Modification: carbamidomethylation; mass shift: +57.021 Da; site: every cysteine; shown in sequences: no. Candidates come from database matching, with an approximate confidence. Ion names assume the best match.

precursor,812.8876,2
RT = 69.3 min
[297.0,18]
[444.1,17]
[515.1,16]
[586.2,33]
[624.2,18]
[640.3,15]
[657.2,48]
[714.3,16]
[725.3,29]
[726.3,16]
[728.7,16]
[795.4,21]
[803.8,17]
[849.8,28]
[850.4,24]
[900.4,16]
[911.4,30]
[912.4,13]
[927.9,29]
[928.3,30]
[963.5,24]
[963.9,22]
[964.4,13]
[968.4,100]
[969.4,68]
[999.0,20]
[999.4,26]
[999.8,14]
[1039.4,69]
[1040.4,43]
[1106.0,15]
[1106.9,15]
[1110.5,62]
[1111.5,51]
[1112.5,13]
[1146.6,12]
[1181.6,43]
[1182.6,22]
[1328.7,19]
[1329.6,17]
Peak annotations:
y6+ 624.2
y7+ 725.3
y8+ 911.4
y9+ 968.4
y10+ 1039.4
y11+ 1110.5
y12+ 1181.6
y13+ 1328.7
b3+ 297.0
b4+ 444.1
b5+ 515.1
b6+ 586.2
b7+ 657.2
b8+ 714.3
b9+ 900.4
b7-NH3+ 640.3
precursor-H2O++ 803.8
y7+ iso1 726.3
y8+ iso1 912.4
y9+ iso1 969.4
y10+ iso1 1040.4
y11+ iso1 1111.5
y12+ iso1 1182.6
y13+ iso1 1329.6
Hits: {"PAQFAAAGWTSDFAGK": "99%"}
PTMs: none
Molecular formula: C75H105N19O22
Calculated monoisotopic mass: 1623.7682 Da
Mass error: -4.6 ppm
Intensity explained: 71%
Source protein: Sugar ABC transporter substrate-binding protein (A4A59_34955, A0A154I8R0)
Location: 94-109
Measured neutral mass: 1623.761 Da
Order not shown by the fragments: P1-Q3, S11-K16

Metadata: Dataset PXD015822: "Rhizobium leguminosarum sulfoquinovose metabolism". The material is from Rhizobium cf. leguminosarum. Whole-cell lysates in SDS buffer, acetone precipitation, urea/thiourea resuspension, TCEP reduction, chloroacetamide alkylation, overnight trypsin digestion, C18 StageTip cleanup; label-free DDA on LTQ Orbitrap Elite. Conditions of this sample: material: whole cell lysate; treatment: sulfoquinovose. Proteins were proteolysed with trypsin. The mass spectrometer used was LTQ Orbitrap Elite, with CID as the fragmentation method. Fragments were measured at unit resolution, so match them within 0.5 m/z.